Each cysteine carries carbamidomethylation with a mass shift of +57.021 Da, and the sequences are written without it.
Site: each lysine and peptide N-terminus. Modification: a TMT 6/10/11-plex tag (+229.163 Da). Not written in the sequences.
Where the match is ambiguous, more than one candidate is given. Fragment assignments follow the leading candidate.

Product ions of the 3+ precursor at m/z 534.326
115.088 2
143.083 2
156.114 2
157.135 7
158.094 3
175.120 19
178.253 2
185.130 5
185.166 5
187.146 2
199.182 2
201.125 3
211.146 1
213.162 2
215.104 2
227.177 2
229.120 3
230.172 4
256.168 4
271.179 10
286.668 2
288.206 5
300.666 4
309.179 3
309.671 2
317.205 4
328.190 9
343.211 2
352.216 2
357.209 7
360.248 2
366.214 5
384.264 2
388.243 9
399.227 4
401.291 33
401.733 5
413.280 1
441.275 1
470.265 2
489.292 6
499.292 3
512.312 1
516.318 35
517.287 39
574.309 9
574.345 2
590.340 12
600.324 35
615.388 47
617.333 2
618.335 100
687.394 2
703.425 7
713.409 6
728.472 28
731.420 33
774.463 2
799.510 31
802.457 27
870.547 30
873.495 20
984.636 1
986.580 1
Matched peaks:
| m/z | ion |
|---|---|
| 618.335 | b(4) |
| 615.388 | y(5) |
| 517.287 | b(3) |
| 600.324 | b(4)-H2O |
| 516.318 | y(4) |
| 731.420 | b(5) |
| 401.291 | y(3) |
| 799.510 | y(7) |
| 870.547 | y(8) |
| 728.472 | y(6) |
| 802.457 | b(6) |
| 873.495 | b(7) |
| 175.120 | y(1) |
| 590.340 | a(4) |
| 271.179 | y(2)-NH3 |
| 328.190 | internal LVD |
| 388.243 | b(2) |
| 703.425 | a(5) |
| 157.135 | internal IA-CO |
| 713.409 | b(5)-H2O |
| 489.292 | a(3) |
| 185.166 | internal LV-CO |
| 288.206 | y(2) |
| 185.130 | internal IA |
| 256.168 | internal IAA |
| 317.205 | b(1) |
| 399.227 | internal ALVD |
| 230.172 | cleaved tag |
| 201.125 | internal DI-CO |
| 158.094 | y(1)-NH3 |
| 229.120 | internal DI |
| 499.292 | y(4)-NH3 |
| 360.248 | a(2) |
| 115.088 | internal AA-CO |
| 384.264 | y(3)-NH3 |
| 213.162 | internal LV |
| 215.104 | internal VD |
| 143.083 | internal AA |
| 199.182 | internal IL-CO |
| 227.177 | internal IL |
| 774.463 | a(6) |
| 441.275 | internal LVDI |
| 986.580 | b(8) |
Candidates: {"SAETIAALVDILR": 0.99}
Monoisotopic mass: 1599.9399 Da
Intensity explained: 91%
Cleavages seen: 12 of 12
From protein: Aminotransferase (Dhaf_2311, B8FTA8)
Protein positions: 187-199
Species: Desulfitobacterium hafniense
Cleavage: one end was not made by the enzyme

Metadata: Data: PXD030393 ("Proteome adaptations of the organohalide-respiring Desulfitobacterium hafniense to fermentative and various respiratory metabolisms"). The origin of the sample is Desulfitobacterium hafniense DCB-2. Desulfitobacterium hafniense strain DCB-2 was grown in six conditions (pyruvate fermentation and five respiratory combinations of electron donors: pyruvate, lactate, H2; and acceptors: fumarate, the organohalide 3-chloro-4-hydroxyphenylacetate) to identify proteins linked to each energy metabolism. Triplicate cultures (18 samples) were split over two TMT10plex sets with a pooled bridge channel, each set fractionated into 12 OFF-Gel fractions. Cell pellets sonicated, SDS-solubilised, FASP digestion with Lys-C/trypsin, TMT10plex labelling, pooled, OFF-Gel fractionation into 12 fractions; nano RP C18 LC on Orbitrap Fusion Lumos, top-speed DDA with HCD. Experimental condition: strain: DCB-2; material: cells; extract: OFF-Gel peptide fraction; fraction: 01. Proteolytic enzyme: trypsin. Instrument: Orbitrap Fusion Lumos; fragmentation: HCD.